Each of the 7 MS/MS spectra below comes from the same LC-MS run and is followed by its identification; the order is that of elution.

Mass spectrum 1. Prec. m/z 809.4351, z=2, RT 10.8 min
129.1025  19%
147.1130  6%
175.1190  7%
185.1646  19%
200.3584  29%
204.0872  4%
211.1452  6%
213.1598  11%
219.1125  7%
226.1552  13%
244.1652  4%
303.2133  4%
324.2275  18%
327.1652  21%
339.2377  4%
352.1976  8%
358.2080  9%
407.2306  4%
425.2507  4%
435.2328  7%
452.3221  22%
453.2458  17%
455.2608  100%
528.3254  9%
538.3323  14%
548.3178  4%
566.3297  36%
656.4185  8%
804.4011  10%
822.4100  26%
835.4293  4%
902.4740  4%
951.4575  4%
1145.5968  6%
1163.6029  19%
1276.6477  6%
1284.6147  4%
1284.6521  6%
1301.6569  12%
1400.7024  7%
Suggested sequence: LVEPTDKHKDPPNK
P(correct): 90%
Modifications: none
Molecular formula: C71H116N20O23
From protein: GTP cyclohydrolase 1 (LOC552075, A0A7M7RCS3)
Marked peaks: [(129.1025, "y1-H2O"), (147.1130, "y1"), (185.1646, "a2"), (213.1598, "b2"), (358.2080, "y3"), (455.2608, "y4"), (902.4740, "b8-H2O"), (1145.5968, "b10-H2O"), (1163.6029, "b10")]

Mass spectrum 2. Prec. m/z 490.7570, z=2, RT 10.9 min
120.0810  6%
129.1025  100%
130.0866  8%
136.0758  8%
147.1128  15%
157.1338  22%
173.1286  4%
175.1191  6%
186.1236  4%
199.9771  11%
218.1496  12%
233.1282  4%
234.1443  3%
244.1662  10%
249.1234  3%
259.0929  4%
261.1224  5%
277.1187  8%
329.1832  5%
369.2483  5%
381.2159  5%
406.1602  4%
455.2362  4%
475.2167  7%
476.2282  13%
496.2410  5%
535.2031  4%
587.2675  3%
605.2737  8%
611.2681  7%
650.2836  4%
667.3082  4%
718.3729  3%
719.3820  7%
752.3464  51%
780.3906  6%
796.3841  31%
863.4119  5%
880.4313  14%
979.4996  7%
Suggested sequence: ALGKDDFSK
P(correct): 99%
Modifications: none
Molecular formula: C43H69N11O15
From protein: dihydropyrimidinase (LOC102654653, A0A7M7GTS1)
Marked peaks: [(120.0810, "imm(F)"), (129.1025, "y1-H2O"), (130.0866, "y1-NH3"), (147.1128, "y1"), (157.1338, "a2"), (234.1443, "y2"), (381.2159, "y3"), (455.2362, "y8++"), (496.2410, "y4"), (611.2681, "y5"), (796.3841, "y7")]

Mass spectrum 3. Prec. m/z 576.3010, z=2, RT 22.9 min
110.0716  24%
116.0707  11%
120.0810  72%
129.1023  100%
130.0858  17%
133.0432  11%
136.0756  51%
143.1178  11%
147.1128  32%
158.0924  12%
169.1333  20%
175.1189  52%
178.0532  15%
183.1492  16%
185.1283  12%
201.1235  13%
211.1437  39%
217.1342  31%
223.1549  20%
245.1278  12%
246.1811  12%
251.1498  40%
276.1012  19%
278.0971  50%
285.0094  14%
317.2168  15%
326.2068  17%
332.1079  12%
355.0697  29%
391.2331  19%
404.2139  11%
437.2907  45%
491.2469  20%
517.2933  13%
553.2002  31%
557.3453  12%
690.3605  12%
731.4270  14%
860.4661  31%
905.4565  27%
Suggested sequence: FVNTLSEDVK
P(correct): 90%
Modifications: none
Molecular formula: C51H82N12O18
From protein: Mesencephalic astrocyte-derived neurotrophic factor homolog (552645, A0A7M7RB56)
Marked peaks: [(120.0810, "imm(F)"), (129.1023, "y1-H2O"), (130.0858, "y1-NH3"), (147.1128, "y1"), (246.1811, "y2"), (690.3605, "y6"), (905.4565, "y8")]

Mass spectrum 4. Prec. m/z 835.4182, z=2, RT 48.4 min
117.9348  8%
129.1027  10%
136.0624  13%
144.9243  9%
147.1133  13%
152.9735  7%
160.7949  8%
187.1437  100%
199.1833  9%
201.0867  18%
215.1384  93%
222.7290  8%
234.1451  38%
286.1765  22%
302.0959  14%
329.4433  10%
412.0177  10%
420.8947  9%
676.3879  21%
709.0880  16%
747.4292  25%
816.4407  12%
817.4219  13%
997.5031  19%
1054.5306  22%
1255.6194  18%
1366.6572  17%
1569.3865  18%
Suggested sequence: TLAENSGSYASELLSK
P(correct): 99%
Modifications: none
Molecular formula: C71H116N18O28
From protein: T-complex protein 1 subunit theta (551436, A0A7M7RAP2)
Marked peaks: [(129.1027, "y1-H2O"), (147.1133, "y1"), (187.1437, "a2"), (201.0867, "int. AE"), (215.1384, "b2"), (234.1451, "y2"), (286.1765, "b3"), (676.3879, "y6"), (747.4292, "y7"), (1054.5306, "y10"), (1255.6194, "y12"), (1366.6572, "y13-H2O")]

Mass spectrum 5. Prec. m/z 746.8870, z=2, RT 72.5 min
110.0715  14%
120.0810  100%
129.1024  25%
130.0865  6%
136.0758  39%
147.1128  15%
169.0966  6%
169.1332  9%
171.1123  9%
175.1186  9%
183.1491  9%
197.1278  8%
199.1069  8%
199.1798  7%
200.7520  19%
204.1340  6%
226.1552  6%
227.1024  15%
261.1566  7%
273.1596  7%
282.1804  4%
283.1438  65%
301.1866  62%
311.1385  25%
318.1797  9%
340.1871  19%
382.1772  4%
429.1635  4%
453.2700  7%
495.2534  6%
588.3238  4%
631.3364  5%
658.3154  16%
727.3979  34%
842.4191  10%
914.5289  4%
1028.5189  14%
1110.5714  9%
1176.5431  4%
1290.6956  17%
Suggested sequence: IGFFSVDPDTLPGK
P(correct): 99%
Modifications: none
Molecular formula: C70H105N15O21
Marked peaks: [(120.0810, "imm(F)"), (129.1024, "y1-H2O"), (130.0865, "y1-NH3"), (147.1128, "y1"), (171.1123, "b2"), (204.1340, "y2"), (301.1866, "y3"), (318.1797, "b3"), (382.1772, "int. FFS"), (429.1635, "int. DPDT"), (727.3979, "y7"), (842.4191, "y8"), (1028.5189, "y10")]

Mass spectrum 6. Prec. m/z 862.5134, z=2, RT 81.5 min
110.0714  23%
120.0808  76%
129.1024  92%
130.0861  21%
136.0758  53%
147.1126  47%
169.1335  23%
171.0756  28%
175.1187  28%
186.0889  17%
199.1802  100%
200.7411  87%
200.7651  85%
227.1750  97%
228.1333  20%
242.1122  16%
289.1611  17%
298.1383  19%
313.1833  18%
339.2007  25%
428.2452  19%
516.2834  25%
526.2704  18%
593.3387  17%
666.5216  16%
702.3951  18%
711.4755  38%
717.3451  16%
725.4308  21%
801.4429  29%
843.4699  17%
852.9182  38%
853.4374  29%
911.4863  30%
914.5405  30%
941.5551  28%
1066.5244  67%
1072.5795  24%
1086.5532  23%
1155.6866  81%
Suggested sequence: IIENVTLTEPLQILK
P(correct): 90%
Modifications: none
Molecular formula: C79H138N18O24
From protein: Uncharacterized protein LOC551566 (LOC551566, A0A7M7L9E6)
Marked peaks: [(129.1024, "y1-H2O"), (130.0861, "y1-NH3"), (147.1126, "y1"), (199.1802, "a2"), (227.1750, "b2"), (339.2007, "int. PLQ"), (711.4755, "y6"), (1155.6866, "y10")]

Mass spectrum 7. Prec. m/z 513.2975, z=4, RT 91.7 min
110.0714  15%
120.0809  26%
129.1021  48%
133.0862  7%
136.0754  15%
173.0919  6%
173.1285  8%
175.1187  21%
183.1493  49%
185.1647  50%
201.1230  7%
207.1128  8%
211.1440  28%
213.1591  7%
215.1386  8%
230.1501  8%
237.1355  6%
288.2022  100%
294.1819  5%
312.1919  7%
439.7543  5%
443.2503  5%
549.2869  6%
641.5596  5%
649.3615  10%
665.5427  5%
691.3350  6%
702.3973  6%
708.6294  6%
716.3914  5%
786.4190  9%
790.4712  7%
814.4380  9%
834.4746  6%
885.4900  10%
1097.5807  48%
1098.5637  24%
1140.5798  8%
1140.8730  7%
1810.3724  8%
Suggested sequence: IVPLTVTTKPDVHVFDIR
P(correct): 90%
Modifications: none
Molecular formula: C95H156N24O26
From protein: Microtubule-associated protein futsch (LOC725131, A0A7M7SP15)
Marked peaks: [(110.0714, "imm(H)"), (120.0809, "imm(F)"), (173.1285, "int. TV-CO"), (175.1187, "y1"), (183.1493, "int. PL-CO"), (185.1647, "a2"), (201.1230, "int. TV"), (211.1440, "int. PL"), (213.1591, "b2"), (215.1386, "int. LT"), (230.1501, "int. TK"), (237.1355, "int. VH"), (288.2022, "y2"), (294.1819, "int. PLT-H2O"), (312.1919, "int. PLT"), (443.2503, "y7++"), (549.2869, "y9++"), (649.3615, "y5"), (786.4190, "y6"), (814.4380, "y14++"), (885.4900, "y7"), (1097.5807, "y9")]

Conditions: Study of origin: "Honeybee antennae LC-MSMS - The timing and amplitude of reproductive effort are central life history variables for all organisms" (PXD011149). Sample species: Apis mellifera. Proteolytic enzyme: trypsin. MS/MS acquired on Q Exactive.